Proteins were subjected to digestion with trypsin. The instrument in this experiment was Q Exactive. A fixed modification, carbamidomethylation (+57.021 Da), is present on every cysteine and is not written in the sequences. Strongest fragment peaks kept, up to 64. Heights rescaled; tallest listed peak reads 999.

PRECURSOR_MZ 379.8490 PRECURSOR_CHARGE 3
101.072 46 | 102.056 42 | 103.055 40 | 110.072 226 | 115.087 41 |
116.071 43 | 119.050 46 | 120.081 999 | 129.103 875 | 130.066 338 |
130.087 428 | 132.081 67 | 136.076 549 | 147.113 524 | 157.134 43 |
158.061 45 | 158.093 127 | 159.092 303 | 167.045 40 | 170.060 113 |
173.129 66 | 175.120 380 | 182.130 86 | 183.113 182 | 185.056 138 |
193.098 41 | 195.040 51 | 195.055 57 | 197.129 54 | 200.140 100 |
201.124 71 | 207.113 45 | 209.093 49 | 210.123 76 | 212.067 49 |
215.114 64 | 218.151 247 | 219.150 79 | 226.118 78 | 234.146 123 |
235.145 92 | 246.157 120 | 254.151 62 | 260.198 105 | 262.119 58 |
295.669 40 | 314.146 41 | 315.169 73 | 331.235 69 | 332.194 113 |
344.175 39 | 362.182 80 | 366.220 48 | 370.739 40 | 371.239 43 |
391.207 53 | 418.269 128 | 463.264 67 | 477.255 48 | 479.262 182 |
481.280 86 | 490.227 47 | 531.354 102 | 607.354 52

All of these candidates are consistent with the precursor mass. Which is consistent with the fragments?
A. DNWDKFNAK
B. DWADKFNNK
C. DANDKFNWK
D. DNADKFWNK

Best fit: A
Ion types: b and y; matched: 5 for A, 1 for B, 1 for C and 1 for D.

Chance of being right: 99%
Peaks accounted for:
ion	m/z
immonium F	120.081
y1-H2O	129.103
y1-NH3	130.087
y1	147.113
immonium W	159.092
y2-H2O	200.140
y2-NH3	201.124
b2-H2O	212.067
y2	218.151
y5-NH3²⁺	295.669
y3-NH3	315.169
y3	332.194
y4	479.262
y5	607.354